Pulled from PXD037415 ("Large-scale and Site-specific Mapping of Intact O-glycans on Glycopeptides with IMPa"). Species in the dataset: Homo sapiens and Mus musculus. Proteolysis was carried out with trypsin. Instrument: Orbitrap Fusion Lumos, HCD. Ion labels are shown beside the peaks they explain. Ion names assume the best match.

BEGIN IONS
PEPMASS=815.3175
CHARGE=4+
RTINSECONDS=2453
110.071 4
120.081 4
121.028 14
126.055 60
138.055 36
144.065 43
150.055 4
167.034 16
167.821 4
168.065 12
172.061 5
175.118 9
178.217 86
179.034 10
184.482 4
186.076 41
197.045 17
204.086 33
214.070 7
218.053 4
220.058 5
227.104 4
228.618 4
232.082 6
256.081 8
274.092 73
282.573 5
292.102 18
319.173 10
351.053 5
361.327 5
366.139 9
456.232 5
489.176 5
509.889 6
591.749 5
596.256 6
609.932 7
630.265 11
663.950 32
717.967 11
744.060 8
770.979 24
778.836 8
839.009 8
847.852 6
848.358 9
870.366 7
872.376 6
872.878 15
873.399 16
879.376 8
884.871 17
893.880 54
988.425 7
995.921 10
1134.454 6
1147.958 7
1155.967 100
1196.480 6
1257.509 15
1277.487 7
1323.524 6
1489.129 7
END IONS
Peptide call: unknown
Observed mass: 3257.241 Da